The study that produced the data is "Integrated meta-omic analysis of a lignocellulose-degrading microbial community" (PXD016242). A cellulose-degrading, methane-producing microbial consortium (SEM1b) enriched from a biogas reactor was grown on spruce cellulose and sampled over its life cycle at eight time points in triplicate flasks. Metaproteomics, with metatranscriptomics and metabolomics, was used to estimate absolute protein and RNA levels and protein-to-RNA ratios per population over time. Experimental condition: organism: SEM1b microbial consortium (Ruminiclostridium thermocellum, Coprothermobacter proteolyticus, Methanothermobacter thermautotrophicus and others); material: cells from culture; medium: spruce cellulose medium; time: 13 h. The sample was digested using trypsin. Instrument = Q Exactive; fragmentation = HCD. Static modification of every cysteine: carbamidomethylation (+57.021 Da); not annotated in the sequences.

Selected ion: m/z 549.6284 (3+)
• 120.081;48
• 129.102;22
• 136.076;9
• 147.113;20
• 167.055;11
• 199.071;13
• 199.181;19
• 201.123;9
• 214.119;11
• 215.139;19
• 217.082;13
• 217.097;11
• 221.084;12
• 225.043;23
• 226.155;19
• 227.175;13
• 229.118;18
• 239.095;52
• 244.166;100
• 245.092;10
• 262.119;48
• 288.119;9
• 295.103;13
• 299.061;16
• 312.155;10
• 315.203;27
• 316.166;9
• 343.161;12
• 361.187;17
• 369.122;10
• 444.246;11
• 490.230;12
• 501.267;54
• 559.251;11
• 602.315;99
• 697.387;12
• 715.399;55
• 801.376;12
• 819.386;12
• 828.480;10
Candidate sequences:
1) FNVELSEILTGEAPK | very strong, 99%
PTMs: none
Molecular formula: C74H119N17O25
Calculated monoisotopic mass: 1645.8563 Da
Intensity explained: 79%
Organism: Acetivibrio thermocellus
Neutral mass: 1645.863 Da
Stretches of unproven order: F1-N2, L5-E7
Fragment assignments: 147.113 is y1; 244.166 is y2; 315.203 is y3; 444.246 is y4; 501.267 is y5; 602.315 is y6; 715.399 is y7; 828.480 is y8; 262.119 is b2; 361.187 is b3; 490.230 is b4; 819.386 is b7; 129.102 is y1-H2O; 226.155 is y2-H2O; 697.387 is y7-H2O; 245.092 is b2-NH3; 801.376 is b7-H2O; 199.071 is int SE-H2O; 199.181 is int IL-CO; 201.123 is int LS; 214.119 is int NV; 215.139 is int LT; 217.082 is int SE; 227.175 is int IL; 229.118 is int VE; 288.119 is int TGE; 343.161 is int NVE; 120.081 is F immonium